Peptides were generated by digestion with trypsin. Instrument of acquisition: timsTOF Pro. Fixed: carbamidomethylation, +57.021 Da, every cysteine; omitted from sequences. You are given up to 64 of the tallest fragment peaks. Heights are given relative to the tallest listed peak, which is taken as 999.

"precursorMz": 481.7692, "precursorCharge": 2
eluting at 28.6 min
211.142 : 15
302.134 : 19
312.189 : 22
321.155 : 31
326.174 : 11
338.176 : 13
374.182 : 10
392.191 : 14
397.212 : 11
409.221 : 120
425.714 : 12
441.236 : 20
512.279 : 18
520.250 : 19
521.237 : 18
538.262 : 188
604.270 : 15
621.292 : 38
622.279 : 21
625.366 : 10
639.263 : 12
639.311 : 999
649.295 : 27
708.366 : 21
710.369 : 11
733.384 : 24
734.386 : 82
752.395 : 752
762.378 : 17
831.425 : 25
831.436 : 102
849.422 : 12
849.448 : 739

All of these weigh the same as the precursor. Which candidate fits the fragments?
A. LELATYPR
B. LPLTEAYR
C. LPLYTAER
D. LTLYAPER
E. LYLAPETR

Answer: B (LPLTEAYR).

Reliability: near certain
Peaks accounted for:
* 211.142 = b2
* 302.134 = int TEA
* 312.189 = int PLT
* 321.155 = y2-NH3
* 392.191 = y3-NH3
* 409.221 = y3
* 441.236 = int PLTE
* 520.250 = y4-H2O
* 521.237 = y4-NH3
* 538.262 = y4
* 622.279 = y5-NH3
* 639.311 = y5
* 734.386 = y6-H2O
* 752.395 = y6
* 831.436 = y7-H2O
* 849.448 = y7